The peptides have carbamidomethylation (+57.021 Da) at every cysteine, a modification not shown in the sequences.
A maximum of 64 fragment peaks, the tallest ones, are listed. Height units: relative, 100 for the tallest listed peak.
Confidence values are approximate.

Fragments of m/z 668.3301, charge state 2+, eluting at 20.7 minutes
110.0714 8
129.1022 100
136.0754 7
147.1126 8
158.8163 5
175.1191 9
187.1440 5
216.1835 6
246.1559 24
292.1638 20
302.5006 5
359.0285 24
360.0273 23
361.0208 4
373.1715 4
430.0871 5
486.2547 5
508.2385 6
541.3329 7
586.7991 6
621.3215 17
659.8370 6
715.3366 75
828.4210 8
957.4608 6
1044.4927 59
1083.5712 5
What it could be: {"YKSEIPQEDAR": 0.99}
Cleavages seen: 7 of 10; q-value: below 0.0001; Protein's organism: Nasonia vitripennis; Precursor neutral mass: 1334.646 Da; Order not shown by the fragments: P6-D9
Assignments: 136.0754 is Y immonium | 175.1191 is y(1) | 246.1559 is y(2) | 292.1638 is b(2) | 508.2385 is b(4) | 586.7991 is y(10)++ | 621.3215 is b(5) | 715.3366 is y(6) | 828.4210 is y(7) | 957.4608 is y(8) | 1044.4927 is y(9)

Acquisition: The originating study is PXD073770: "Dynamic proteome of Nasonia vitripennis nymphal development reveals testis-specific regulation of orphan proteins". The sample was taken from Nasonia vitripennis. The digestion used trypsin. The instrument in this experiment was Q Exactive HF.